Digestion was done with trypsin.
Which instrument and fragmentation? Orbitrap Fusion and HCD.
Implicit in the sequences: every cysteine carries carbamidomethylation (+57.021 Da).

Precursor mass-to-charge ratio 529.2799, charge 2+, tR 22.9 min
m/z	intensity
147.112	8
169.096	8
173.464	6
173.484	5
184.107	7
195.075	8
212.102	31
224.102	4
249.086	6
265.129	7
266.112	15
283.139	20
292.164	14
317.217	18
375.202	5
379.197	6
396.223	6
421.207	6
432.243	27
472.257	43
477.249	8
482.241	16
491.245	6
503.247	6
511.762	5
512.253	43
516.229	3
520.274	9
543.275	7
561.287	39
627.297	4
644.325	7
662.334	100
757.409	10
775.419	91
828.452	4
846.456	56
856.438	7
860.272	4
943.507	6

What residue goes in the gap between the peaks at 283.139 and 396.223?
gap=113.084; residue=leucine or isoleucine (L/I); residue mass=113.084

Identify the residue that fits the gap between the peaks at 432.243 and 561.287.
A gap of 129.044 fits glutamate (E), residue mass 129.043.

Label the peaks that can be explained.
y1 +K 147.112
y3 +GI 317.217
y4 +N[Deamidated] 432.243
y5 +E 561.287
y6 +T 662.334
y7 +L 775.419
y8 +A 846.456
y9 +P 943.507
y9^2 472.257
b2 +NP 212.102
b3 +A 283.139
b4 +L 396.223
y5-18 543.275
y6-18 644.325
y7-18 757.409
y8-18 828.452
b2-17 195.075
b3-18 265.129
b3-17 266.112
b4-17 379.197
a2 184.107
prec-18^2 520.274
internal PA 169.096
internal PALTEN[Deamidated] 627.297

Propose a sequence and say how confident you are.
NPALTEN[Deamidated]GIK
Chance of being right: 99%

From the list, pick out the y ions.
y1, y3, y4, y5, y6, y7, y8 and y9.